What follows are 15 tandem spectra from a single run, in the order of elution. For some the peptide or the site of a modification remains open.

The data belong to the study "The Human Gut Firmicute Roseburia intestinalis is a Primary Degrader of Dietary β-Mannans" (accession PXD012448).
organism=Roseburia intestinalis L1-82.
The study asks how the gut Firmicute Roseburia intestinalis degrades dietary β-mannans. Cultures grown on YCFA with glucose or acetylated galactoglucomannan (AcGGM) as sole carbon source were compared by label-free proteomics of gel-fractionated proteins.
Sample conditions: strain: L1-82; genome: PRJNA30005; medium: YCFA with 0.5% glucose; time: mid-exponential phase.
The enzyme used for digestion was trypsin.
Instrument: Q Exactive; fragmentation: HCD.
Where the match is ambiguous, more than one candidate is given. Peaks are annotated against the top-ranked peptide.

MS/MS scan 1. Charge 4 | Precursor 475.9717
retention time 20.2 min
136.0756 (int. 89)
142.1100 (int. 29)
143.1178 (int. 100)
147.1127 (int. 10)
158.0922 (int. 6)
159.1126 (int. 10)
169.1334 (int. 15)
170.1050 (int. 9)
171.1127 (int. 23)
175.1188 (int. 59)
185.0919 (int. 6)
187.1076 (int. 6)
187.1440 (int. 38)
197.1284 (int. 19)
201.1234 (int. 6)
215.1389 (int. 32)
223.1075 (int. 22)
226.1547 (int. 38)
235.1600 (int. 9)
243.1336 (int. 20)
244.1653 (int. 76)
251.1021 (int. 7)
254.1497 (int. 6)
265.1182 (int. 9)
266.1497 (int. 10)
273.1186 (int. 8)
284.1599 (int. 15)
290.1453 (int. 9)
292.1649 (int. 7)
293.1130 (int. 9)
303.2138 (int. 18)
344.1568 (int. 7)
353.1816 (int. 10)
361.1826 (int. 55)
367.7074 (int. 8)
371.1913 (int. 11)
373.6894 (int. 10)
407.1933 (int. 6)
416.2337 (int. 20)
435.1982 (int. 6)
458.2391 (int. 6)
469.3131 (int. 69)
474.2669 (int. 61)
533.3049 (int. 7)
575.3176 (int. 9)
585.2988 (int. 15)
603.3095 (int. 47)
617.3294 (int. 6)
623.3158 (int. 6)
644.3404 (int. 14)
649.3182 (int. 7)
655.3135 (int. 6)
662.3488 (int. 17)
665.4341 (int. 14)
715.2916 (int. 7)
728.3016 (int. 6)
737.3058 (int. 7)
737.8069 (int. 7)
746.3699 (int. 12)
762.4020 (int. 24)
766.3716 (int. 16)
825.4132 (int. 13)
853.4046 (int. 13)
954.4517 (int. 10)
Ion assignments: none
Best candidate: unknown
A peptide near this m/z would explain some peaks: KYPSVSYEIADR (3+), giving y1 175.1188, y2 290.1453, b2 292.1649, y3 361.1826, y4 474.2669, b5 575.3176, y5 603.3095, b6 662.3488, y6 766.3716, b7 825.4132, y7 853.4046, b8 954.4517

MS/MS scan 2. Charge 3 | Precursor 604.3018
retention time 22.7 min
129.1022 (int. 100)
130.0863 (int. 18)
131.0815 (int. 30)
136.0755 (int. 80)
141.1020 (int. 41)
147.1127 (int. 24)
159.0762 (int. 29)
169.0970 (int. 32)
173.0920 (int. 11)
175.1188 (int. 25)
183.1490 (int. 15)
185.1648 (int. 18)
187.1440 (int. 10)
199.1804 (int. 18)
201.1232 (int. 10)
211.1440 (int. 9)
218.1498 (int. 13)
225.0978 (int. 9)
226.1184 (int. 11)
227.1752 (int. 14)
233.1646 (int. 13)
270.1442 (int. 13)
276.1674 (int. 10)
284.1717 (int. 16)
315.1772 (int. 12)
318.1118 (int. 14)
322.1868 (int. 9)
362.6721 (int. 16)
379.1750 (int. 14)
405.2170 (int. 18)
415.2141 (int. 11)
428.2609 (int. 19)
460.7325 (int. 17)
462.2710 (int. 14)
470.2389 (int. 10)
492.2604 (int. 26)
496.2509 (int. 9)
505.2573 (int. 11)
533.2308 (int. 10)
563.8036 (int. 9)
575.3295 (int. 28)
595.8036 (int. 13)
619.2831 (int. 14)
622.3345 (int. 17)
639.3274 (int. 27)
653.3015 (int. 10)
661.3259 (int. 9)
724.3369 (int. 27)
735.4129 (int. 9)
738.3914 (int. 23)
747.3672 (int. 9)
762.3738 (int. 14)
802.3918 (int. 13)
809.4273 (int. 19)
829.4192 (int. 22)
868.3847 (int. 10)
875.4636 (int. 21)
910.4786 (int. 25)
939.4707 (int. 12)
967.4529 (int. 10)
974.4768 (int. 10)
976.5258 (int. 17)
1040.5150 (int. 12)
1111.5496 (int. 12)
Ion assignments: none
Best candidate: not identified

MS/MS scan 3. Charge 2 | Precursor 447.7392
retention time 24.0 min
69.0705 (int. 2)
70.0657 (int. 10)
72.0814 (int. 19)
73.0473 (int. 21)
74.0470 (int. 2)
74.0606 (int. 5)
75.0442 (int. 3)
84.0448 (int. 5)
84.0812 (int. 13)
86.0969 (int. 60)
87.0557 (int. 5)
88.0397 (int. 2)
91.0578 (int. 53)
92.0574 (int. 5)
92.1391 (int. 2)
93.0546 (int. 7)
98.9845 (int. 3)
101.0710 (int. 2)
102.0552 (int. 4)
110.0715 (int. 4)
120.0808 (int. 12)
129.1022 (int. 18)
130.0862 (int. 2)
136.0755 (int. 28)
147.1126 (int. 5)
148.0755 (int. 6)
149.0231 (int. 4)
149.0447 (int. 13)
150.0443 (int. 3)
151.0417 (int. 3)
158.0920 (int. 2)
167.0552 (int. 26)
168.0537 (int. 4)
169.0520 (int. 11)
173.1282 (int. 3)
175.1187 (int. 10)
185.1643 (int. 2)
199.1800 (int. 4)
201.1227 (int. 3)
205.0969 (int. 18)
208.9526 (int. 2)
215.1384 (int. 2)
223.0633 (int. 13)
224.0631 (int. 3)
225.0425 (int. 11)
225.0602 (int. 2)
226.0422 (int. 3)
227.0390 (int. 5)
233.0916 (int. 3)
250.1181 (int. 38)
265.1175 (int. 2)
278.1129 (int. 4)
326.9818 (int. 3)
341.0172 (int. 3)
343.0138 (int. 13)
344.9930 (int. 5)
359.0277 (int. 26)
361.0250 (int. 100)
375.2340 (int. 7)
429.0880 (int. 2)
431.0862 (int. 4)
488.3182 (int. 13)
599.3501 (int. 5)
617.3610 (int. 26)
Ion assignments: none
Best candidate: unknown

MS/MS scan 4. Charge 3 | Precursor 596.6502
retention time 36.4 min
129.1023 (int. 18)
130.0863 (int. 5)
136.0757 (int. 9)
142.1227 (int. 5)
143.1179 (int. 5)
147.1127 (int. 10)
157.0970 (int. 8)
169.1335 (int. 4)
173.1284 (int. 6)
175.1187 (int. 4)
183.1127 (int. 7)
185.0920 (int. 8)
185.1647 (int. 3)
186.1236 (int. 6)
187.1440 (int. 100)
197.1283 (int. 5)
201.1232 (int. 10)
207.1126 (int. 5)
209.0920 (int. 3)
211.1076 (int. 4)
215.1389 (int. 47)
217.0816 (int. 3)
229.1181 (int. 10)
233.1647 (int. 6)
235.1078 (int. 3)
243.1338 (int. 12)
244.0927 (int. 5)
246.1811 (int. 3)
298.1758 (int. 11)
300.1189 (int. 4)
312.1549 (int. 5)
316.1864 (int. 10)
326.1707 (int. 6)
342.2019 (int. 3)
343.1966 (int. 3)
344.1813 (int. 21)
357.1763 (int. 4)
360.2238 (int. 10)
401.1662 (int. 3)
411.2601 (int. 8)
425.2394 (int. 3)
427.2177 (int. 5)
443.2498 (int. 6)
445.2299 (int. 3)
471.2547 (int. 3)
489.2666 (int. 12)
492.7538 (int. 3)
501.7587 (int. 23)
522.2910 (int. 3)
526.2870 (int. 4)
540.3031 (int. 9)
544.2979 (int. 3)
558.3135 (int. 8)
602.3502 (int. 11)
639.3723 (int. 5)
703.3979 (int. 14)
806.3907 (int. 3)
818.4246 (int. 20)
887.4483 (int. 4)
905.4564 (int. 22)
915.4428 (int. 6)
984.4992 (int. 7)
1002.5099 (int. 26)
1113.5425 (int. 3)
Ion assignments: none
Best candidate: unassigned

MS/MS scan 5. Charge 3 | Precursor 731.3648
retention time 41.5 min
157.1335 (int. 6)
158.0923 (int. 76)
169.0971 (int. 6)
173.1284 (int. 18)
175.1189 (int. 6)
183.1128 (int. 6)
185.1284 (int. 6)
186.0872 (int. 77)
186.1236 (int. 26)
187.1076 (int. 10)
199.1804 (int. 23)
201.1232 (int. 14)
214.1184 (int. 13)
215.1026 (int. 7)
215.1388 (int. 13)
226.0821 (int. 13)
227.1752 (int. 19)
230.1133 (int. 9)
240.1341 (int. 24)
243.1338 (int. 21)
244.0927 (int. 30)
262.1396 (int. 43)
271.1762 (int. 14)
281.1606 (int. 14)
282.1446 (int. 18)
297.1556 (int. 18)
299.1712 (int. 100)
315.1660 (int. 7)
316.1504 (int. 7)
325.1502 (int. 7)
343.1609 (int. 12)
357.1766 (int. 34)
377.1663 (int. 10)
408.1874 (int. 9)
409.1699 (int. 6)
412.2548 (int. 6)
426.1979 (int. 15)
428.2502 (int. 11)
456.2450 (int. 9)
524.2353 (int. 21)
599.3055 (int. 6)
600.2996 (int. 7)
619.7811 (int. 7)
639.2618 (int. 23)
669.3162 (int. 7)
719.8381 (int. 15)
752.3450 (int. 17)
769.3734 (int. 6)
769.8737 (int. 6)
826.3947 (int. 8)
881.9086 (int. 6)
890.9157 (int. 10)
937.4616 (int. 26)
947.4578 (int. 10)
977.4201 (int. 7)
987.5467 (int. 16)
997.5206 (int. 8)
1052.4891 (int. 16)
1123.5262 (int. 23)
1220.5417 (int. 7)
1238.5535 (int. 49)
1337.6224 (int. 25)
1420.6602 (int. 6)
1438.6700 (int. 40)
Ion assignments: none
Best candidate: unknown

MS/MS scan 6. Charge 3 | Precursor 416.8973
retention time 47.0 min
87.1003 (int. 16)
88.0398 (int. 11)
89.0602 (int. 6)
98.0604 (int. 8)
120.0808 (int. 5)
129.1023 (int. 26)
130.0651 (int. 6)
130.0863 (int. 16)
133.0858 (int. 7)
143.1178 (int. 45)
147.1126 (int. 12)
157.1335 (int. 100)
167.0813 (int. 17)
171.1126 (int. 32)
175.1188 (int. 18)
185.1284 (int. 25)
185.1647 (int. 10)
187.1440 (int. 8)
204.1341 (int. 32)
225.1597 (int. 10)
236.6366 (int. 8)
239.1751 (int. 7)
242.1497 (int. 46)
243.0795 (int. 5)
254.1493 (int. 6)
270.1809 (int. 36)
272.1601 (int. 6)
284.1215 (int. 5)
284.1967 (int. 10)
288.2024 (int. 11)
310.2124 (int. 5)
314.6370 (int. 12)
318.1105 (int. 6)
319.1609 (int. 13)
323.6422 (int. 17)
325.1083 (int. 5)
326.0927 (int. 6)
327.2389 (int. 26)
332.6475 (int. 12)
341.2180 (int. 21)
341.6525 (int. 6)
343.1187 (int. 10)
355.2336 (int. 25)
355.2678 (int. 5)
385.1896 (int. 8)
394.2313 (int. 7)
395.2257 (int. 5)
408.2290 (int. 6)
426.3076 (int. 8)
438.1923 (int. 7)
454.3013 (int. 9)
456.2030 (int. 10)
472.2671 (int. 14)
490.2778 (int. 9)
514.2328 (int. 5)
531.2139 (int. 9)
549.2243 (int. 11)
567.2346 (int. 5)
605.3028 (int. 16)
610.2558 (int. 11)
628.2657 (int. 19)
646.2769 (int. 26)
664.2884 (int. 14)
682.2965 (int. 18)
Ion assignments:
ion	m/z
y1 +K	147.1126
y2 +G	204.1341
b3 +IVQ	341.2180
y1-H2O	129.1023
y1-NH3	130.0863
b4-NH3	395.2257
a2	185.1647
immonium D	88.0398
Best candidate: IVQALYDEIGK - 30%

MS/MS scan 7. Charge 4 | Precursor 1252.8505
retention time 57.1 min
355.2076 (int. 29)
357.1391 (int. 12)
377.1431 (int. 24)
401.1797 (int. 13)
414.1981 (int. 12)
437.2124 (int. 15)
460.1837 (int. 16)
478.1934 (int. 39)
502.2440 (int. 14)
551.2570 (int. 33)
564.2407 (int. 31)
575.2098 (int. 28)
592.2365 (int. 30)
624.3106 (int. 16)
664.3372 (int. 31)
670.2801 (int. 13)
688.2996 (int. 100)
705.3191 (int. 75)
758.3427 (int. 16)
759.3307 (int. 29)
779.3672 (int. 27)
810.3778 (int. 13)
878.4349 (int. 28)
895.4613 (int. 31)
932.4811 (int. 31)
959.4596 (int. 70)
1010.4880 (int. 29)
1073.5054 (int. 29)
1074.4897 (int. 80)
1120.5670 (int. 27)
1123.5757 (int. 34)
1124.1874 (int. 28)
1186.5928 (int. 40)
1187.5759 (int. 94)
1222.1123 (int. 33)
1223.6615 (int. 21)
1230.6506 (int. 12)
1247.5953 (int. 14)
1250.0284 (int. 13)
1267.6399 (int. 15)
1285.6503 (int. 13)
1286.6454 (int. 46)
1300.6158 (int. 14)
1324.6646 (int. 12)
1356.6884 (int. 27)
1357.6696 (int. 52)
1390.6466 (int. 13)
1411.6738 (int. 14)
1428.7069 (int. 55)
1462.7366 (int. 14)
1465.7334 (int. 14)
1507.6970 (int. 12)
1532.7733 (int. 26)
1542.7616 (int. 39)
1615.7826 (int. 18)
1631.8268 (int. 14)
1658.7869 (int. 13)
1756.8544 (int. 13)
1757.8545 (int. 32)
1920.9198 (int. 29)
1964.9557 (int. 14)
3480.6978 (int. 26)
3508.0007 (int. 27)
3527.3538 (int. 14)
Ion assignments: none
Best candidate: no reliable match

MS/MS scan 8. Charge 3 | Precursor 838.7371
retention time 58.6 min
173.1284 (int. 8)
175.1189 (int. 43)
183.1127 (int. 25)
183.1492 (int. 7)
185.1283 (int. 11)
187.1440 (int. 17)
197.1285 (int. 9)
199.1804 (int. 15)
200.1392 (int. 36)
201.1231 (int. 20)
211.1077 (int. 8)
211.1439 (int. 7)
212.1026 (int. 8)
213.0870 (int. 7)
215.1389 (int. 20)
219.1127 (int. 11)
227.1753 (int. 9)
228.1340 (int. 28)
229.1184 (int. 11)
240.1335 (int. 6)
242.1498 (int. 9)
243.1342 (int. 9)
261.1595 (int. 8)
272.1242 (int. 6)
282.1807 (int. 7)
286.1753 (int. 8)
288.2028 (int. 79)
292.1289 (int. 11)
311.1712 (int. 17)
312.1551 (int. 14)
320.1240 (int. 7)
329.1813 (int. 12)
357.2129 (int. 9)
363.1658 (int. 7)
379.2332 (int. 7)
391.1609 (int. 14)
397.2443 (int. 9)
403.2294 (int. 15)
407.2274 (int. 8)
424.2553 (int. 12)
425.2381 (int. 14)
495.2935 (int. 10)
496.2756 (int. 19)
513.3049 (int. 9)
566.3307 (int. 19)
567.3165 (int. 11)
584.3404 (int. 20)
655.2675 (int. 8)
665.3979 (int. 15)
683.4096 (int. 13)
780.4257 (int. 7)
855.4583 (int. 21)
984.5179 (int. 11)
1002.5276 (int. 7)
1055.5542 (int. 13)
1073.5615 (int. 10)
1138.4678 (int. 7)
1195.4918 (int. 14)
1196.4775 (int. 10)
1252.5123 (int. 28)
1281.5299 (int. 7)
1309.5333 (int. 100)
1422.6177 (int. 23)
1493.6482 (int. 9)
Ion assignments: none
Best candidate: not identified

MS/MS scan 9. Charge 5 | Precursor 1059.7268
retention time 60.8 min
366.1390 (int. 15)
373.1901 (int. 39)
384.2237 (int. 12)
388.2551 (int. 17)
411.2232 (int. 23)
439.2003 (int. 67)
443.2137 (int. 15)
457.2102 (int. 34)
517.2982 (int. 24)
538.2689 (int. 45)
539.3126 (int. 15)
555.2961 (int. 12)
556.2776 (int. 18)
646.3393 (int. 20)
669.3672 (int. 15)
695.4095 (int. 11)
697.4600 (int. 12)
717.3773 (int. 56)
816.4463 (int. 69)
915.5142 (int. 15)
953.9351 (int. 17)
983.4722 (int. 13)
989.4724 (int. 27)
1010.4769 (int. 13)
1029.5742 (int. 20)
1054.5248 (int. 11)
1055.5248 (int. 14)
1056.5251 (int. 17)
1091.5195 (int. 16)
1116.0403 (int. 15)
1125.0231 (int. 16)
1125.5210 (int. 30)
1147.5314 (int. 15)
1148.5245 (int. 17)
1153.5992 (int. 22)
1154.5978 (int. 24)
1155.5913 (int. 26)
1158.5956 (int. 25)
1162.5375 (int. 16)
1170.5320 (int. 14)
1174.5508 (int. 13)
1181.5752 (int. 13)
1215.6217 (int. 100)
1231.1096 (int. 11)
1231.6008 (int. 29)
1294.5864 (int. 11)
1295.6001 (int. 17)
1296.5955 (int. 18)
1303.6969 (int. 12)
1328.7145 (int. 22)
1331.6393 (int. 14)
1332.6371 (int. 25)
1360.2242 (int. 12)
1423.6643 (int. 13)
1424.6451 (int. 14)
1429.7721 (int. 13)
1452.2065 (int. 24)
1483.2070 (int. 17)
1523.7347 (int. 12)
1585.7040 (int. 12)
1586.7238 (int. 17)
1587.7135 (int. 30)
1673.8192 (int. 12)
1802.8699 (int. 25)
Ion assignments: none
Best candidate: unassigned

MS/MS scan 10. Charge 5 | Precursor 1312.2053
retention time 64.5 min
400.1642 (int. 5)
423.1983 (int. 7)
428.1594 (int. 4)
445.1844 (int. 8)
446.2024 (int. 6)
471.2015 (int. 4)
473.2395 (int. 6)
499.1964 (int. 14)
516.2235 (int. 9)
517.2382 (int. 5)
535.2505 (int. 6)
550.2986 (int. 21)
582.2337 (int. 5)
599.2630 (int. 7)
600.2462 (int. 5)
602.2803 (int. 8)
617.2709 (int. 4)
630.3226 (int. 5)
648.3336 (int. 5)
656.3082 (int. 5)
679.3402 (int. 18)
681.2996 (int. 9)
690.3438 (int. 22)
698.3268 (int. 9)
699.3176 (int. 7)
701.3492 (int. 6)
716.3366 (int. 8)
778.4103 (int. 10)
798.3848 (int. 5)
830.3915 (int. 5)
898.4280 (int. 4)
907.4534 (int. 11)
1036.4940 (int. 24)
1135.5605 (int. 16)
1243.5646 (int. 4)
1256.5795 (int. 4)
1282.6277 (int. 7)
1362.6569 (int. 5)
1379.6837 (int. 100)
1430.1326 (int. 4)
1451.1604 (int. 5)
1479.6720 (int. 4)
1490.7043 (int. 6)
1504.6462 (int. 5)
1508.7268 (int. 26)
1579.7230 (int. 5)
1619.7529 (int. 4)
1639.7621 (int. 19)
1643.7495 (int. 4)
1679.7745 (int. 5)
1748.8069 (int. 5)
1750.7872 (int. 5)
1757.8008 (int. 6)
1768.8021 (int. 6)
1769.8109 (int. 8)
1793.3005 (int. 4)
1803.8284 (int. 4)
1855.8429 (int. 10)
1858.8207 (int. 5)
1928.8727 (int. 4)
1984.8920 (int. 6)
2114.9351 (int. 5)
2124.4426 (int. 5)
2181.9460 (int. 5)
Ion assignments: none
Best candidate: unknown

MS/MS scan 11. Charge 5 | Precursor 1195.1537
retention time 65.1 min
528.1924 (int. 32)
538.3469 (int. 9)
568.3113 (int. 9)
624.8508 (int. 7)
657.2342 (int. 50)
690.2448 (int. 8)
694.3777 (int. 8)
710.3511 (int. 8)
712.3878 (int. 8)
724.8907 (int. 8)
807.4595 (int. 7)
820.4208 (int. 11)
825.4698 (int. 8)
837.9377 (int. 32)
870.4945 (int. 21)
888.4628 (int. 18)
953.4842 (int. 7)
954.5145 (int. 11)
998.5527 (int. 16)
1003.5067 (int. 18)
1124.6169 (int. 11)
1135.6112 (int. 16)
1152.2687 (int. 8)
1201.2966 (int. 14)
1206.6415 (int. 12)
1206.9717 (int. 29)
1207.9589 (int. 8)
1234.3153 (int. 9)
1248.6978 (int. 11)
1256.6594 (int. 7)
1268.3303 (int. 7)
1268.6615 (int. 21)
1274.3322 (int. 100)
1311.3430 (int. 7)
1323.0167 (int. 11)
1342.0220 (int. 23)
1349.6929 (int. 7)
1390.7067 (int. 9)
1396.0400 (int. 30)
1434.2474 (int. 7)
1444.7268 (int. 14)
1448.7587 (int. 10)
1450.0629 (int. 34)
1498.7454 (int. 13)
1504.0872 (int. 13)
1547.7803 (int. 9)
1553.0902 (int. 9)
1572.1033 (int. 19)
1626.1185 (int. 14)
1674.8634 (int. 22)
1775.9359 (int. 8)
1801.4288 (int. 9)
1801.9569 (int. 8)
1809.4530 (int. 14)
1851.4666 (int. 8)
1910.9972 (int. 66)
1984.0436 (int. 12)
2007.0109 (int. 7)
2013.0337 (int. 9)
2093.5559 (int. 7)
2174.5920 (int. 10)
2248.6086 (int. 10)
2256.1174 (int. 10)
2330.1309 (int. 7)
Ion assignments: none
Best candidate: no peptide assigned

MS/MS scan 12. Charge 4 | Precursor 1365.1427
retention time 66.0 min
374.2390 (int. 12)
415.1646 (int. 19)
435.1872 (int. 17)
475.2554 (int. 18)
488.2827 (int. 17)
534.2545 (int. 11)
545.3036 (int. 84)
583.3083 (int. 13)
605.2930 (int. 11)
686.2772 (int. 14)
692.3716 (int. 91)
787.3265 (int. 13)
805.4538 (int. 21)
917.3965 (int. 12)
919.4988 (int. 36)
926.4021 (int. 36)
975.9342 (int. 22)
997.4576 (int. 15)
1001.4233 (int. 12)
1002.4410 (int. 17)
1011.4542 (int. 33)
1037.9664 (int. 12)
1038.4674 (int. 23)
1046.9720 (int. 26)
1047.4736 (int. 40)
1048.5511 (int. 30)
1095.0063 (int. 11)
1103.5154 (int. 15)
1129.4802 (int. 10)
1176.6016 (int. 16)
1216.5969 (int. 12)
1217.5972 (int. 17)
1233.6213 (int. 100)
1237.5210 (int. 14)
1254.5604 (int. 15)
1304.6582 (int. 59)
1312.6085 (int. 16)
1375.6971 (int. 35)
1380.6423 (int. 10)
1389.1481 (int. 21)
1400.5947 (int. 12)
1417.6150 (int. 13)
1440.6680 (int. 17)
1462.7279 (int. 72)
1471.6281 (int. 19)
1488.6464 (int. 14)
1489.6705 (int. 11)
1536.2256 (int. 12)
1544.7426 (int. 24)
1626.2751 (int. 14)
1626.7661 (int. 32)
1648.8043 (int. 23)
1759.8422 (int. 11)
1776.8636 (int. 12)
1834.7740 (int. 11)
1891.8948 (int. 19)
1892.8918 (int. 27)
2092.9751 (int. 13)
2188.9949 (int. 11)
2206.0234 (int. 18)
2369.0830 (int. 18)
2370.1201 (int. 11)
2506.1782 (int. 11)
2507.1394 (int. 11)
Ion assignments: none
Best candidate: not identified

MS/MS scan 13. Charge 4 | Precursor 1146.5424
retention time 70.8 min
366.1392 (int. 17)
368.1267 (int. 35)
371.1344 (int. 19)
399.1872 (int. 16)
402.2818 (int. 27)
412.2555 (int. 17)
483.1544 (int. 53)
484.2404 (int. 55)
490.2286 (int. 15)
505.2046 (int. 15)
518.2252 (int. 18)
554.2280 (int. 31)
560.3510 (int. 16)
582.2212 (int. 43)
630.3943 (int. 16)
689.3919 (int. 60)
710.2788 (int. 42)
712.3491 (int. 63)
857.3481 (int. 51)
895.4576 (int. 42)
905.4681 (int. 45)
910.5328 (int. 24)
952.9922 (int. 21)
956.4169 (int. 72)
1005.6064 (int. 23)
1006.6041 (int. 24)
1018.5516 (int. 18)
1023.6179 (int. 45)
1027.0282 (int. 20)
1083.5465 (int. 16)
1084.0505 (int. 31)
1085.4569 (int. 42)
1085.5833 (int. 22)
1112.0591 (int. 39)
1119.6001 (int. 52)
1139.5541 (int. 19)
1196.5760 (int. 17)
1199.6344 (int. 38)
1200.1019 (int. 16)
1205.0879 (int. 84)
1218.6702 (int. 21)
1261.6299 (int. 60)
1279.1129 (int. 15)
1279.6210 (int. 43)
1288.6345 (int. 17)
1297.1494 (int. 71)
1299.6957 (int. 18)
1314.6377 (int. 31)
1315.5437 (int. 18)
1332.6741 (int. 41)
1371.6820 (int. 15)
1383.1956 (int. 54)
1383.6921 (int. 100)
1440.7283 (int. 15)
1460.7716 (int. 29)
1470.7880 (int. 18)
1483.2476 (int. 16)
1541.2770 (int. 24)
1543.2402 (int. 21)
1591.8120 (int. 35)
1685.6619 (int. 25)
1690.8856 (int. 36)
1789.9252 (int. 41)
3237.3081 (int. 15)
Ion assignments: none
Best candidate: not identified

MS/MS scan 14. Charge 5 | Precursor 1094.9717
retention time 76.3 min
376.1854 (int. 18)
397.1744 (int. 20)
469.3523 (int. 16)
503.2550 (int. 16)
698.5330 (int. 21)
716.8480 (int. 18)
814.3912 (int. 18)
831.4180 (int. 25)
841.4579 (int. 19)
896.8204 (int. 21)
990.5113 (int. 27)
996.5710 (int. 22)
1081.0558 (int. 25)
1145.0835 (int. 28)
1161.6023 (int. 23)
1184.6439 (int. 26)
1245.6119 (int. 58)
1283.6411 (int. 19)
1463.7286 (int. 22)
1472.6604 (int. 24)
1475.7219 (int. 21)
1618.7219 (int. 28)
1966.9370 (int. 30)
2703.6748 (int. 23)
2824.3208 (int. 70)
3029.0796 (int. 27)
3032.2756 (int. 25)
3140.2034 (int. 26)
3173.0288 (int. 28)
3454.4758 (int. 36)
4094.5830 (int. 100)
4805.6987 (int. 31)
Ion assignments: none
Best candidate: none found

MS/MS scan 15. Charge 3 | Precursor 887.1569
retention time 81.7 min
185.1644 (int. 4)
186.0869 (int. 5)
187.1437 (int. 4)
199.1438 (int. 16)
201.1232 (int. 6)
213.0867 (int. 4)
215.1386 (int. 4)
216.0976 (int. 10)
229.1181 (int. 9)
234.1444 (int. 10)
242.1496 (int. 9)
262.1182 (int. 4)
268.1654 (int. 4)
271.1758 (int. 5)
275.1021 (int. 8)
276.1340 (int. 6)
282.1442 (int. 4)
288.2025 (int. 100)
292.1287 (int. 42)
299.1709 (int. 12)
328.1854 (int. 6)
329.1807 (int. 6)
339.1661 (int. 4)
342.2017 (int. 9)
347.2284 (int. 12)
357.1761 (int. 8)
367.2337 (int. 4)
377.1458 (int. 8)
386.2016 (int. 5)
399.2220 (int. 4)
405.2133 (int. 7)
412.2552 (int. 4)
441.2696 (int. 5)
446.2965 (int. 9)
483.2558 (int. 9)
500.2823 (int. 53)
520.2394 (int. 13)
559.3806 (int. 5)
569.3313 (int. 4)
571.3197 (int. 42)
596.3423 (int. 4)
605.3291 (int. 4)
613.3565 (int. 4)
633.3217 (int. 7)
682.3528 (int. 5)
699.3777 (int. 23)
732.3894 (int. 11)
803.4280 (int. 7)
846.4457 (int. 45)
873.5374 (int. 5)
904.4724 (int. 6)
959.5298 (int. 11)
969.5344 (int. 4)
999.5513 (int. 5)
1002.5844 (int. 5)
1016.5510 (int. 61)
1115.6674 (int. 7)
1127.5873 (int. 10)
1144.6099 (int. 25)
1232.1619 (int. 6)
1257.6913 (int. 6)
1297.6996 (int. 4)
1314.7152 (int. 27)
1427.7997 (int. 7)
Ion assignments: none
Best candidate: unidentified